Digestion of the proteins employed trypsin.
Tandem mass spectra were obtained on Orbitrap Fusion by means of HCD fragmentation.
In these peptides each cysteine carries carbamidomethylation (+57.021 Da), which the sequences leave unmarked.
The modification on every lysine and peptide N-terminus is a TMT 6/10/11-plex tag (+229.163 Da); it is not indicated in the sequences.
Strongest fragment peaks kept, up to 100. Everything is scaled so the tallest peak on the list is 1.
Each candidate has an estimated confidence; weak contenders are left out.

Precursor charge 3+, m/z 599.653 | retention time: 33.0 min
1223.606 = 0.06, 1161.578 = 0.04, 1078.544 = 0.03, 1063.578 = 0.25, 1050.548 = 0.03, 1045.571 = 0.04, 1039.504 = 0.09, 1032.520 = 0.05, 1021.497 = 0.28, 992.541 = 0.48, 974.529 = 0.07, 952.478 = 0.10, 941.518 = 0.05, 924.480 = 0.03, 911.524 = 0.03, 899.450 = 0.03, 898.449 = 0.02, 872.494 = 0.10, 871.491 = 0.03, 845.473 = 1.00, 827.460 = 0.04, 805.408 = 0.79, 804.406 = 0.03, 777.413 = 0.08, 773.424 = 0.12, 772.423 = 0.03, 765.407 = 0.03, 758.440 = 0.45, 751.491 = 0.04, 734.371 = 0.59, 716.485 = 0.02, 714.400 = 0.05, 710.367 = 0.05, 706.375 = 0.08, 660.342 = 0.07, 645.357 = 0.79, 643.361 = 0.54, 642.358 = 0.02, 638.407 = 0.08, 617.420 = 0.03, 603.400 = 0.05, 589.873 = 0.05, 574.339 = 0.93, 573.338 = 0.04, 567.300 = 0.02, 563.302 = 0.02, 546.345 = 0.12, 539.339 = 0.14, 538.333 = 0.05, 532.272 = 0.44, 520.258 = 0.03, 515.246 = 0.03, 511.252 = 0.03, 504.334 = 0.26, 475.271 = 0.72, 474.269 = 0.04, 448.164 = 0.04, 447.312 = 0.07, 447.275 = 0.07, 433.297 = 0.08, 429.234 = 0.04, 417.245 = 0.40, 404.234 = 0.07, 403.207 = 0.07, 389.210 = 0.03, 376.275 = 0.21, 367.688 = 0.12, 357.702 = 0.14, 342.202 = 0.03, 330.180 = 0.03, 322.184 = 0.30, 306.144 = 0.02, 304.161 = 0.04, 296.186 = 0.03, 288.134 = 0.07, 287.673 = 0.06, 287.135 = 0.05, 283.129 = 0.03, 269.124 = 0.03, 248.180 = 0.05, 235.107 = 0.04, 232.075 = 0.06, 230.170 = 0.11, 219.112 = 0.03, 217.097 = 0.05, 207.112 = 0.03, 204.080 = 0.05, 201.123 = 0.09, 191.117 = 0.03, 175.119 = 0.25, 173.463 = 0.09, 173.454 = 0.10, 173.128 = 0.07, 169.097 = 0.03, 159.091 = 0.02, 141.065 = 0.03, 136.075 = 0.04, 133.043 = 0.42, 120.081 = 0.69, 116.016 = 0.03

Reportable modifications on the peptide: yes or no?
No, none to report.

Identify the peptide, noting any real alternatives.
SSAVCAFSLLDIER (prob. 99%)

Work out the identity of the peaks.
F immonium at 120.081 | C(cam) immonium at 133.043 | internal-SL-CO at 173.128 | y1 at 175.119 | internal-AF-CO at 191.117 | internal-SL at 201.123 | internal-CA-CO at 204.080 | internal-FS-CO at 207.112 | internal-FS-H2O at 217.097 | internal-AF at 219.112 | whole tag at 230.170 | internal-CA at 232.075 | internal-FS at 235.107 | y2-NH3 at 287.135 | internal-AFS-H2O at 288.134 | y2 at 304.161 | internal-AFS at 306.144 | internal-LLD at 342.202 | b2 at 404.234 | y3 at 417.245 | internal-SLLD at 429.234 | a3 at 447.275 | b3 at 475.271 | y4-NH3 at 515.246 | y4 at 532.272 | a4 at 546.345 | b4 at 574.339 | y5 at 645.357 | a5 at 706.375 | b5 at 734.371 | y6 at 758.440 | a6 at 777.413 | b6 at 805.408 | y7-H2O at 827.460 | y7 at 845.473 | a7 at 924.480 | b7 at 952.478 | y8-H2O at 974.529 | y8 at 992.541 | b8-H2O at 1021.497 | b8 at 1039.504 | y9-H2O at 1045.571 | y9 at 1063.578 | y10 at 1223.606

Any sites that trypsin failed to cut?
No, none.

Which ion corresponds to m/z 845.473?
The peak at m/z 845.473 is the ion y7, which here means the last 7 residues (SLLDIER), charge 1+.

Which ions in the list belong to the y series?
y1, y2, y3, y4, y5, y6, y7, y8, y9 and y10.